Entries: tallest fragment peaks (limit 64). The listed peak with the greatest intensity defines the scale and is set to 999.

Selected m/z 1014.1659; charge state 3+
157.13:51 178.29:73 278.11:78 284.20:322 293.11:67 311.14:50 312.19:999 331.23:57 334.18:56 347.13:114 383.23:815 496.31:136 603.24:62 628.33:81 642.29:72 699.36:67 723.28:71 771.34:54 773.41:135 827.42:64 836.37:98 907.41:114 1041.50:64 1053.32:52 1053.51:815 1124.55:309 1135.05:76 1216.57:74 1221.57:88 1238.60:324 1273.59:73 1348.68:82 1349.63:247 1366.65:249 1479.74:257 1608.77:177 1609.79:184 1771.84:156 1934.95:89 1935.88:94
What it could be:
1) [Formyl]-LGLALNYSVFYYEIQNAPEQAC[Carbamidomethyl]HLAK: strong
Elemental formula: C139H206N34O41S
Theoretical neutral mass: 3039.4800 Da
Matched intensity: 82%
Observed mass: 3039.476 Da
Peak assignments:
  312.19 b3
  1053.51 y9
  383.23 b4
  1238.60 y11
  284.20 a3
  1124.55 y10
  1479.74 y13
  1366.65 y12
  1349.63 y12-NH3
  1608.77 y14
  1771.84 y15
  496.31 b5
  773.41 b7
  1221.57 y11-NH3
  628.33 y5
  278.11 NY internal
  723.28 PEQAC[Carbamidomethyl]H internal
  699.36 y6
  293.11 YE internal
  827.42 y7
  1041.50 y17^2+
  603.24 FYYE internal
  331.23 y3
  334.18 SVF internal
  311.14 FY internal

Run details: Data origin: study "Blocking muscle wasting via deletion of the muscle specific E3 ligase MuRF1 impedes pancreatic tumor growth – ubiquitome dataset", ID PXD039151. Species sampled: Mus musculus. The sample: material: tibialis anterior muscle (pooled); extract: diGly (K-ε-GG) ubiquitin remnant peptide enrichment. enzyme=trypsin. Fragmentation was carried out by HCD, with Orbitrap Fusion Lumos as the instrument.